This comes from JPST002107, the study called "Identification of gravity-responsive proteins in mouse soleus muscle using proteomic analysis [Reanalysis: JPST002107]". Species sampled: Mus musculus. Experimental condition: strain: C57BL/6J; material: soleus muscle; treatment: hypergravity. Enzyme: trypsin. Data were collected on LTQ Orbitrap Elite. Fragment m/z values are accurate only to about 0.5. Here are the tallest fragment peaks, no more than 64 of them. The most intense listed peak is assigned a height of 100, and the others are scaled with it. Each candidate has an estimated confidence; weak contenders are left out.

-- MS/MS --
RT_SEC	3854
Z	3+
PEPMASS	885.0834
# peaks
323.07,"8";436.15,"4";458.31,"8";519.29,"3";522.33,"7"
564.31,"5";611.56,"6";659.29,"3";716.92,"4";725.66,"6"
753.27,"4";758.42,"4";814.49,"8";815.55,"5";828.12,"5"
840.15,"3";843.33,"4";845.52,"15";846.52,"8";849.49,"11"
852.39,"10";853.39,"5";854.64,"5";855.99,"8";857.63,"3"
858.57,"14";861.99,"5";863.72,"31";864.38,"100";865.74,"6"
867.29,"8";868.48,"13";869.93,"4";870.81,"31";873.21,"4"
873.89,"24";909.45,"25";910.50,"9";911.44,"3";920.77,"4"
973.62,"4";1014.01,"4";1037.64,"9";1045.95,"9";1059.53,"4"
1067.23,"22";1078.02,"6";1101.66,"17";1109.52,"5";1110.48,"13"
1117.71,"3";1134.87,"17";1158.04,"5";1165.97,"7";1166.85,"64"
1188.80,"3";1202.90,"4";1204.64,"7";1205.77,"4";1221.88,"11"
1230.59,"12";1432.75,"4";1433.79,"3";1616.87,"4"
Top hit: (+57.02)-HQIQSYTC(+57.02)EIDALKGTNDSLM(+15.99)R (confidence 40%); alternatively H(+57.02)QIQSYTC(+57.02)EIDALKGTNDSLM(+15.99)R (confidence 30%)
Peak annotations (first sequence): y4 = 522.33 | y7 = 852.39 | y8 = 909.45 | y9 = 1037.64 | y11++ = 611.56 | y13++ = 725.66 | y15++ = 869.93 | y16++ = 920.77 | y18++ = 1045.95 | y19++ = 1109.52 | b2 = 323.07 | b3 = 436.15 | b4 = 564.31 | b6 = 814.49 | b7++ = 458.31 | b9 = 1204.64 | b11 = 1432.75 | b13 = 1616.87 | b14++ = 873.21 | b19++ = 1110.48 | b20++ = 1166.85 | b14-H2O++ or b14-NH3++ = 864.38 | y11 or y21-NH3++ = 1221.88 | b6 M+1 = 815.55 | y7 M+1 = 853.39 | y8 M+1 = 910.50 | b9 M+1 = 1205.77 | b11 M+1 = 1433.79